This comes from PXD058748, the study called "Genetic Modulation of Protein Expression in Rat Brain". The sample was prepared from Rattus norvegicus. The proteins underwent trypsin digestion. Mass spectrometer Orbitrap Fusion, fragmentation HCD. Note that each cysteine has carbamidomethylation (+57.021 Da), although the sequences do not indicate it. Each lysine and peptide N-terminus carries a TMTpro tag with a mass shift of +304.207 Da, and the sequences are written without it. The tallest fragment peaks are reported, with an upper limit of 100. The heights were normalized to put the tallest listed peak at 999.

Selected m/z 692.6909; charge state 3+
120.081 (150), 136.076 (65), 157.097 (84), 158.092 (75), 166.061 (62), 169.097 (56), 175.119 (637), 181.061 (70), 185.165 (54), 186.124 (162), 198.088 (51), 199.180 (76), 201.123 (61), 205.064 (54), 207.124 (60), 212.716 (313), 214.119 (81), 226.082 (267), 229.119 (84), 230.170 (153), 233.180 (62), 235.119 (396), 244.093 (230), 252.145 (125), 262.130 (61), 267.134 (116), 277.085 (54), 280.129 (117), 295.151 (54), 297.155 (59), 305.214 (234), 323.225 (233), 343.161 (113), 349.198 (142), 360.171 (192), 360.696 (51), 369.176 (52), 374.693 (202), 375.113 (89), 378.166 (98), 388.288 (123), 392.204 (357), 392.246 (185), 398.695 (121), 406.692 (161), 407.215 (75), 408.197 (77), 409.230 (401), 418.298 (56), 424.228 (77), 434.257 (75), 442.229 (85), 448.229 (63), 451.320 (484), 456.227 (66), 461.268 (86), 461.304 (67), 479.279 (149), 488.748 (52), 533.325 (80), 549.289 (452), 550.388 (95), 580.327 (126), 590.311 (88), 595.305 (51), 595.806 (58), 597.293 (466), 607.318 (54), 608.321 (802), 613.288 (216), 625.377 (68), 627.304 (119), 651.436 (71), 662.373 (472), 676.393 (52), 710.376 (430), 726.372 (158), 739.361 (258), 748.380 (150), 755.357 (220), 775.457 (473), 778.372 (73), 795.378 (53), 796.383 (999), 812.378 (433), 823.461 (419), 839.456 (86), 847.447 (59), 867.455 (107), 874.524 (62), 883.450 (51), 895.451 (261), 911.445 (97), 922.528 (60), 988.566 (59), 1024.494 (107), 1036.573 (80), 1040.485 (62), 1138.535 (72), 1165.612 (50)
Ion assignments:
175.119 → y1
409.230 → y3
597.293 → y5
710.376 → y6
823.461 → y7
922.528 → y8
1036.573 → y9
1165.612 → y10
392.246 → b1
479.279 → b2
608.321 → b3
755.357 → b4
812.378 → b5
911.445 → b6
1040.485 → b7
158.092 → y1-NH3
295.151 → y2-NH3
392.204 → y3-NH3
461.268 → b2-H2O
590.311 → b3-H2O
748.380 → b5-CH4SO
847.447 → b6-CH4SO
580.327 → a3
883.450 → a6
343.161 → int. VEN
442.229 → int. VENV
305.214 → whole tag
Best candidate: SSEM[Oxidation]GVENVILGMPHR [99%]
Mods: oxidation on M4
Elemental formula: C81[13C]7H147N23[15N]2O28S2
Monoisotopic mass: 2075.0464 Da
Error: +2.1 ppm
Bond coverage: 13 of 15
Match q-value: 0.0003
From protein: 2-oxoglutarate dehydrogenase-like, mitochondrial (Ogdhl, D3ZQD3)
Observed mass: 2075.051 Da